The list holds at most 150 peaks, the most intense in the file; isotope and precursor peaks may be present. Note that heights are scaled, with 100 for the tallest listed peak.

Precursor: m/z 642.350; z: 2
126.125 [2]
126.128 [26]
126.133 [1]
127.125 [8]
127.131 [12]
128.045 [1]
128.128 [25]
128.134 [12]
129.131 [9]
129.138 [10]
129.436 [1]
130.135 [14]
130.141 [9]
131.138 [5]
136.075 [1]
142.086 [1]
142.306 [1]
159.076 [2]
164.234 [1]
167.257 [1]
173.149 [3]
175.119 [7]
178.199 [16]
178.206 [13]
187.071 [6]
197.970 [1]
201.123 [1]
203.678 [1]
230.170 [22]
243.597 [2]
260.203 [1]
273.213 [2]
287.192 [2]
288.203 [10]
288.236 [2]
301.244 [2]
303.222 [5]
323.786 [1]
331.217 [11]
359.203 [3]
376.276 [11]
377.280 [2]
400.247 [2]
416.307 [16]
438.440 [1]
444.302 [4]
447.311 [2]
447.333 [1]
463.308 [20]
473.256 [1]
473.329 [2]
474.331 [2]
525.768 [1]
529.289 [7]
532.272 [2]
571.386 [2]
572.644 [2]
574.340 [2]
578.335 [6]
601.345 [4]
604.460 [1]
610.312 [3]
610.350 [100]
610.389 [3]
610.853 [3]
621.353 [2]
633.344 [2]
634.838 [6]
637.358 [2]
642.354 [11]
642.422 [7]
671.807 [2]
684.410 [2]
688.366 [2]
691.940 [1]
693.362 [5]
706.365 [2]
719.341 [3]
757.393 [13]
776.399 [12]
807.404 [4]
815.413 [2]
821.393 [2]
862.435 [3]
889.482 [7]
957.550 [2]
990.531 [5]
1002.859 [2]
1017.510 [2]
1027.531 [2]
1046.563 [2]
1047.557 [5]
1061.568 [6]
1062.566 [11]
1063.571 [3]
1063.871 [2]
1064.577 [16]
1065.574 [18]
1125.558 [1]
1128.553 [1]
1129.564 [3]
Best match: [TMT6plex]-TIM[Oxidation]DDSK[TMT6plex] (high)
Mods: a TMT 6/10/11-plex tag on the N-terminus, oxidation on M3 and a TMT 6/10/11-plex tag on K7 | Molecular formula: C48[13C]8H96N10[15N]2O19S | Backbone bonds with an ion: 6 of 6 | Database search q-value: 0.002 | Precursor neutral mass: 1282.685 Da | Order taken from the database: none
Peak assignments: tag reporter 126.125 | tag reporter 126.128 | tag reporter 126.133 | tag reporter 127.125 | tag reporter 127.131 | tag reporter 128.128 | tag reporter 128.134 | tag reporter 129.131 | tag reporter 129.138 | tag reporter 130.135 | tag reporter 130.141 | tag reporter 131.138 | tag ion 230.170 | a1+ 303.222 | b1+ 331.217 | y1+ 376.276 | y1+ isotope 377.280 | a2+ 416.307 | b2+ 444.302 | y2+ 463.308 | y3+ 578.335 | parent-CH4SO++ 610.350 | parent-CH4SO++ isotope 610.853 | parent-H2O++ 633.344 | parent++ 642.354 | y4+ 693.362 | b4+ 706.365 | b5-CH4SO+ 757.393 | y5-CH4SO+ 776.399 | b5+ 821.393 | y6-CH4SO+ 889.482

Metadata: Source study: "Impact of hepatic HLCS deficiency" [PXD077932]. The sample under study is from Mus musculus. Recorded for this sample: run type: fraction series; material: liver; genotype: Hlcs floxed; time: 24 h fasted; tmt mix: eGFP-injected control and iCre-injected Hlcs liver knockout; fraction: 16. Proteolysis: trypsin. MS instrument: Orbitrap Fusion Lumos | fragmentation: HCD.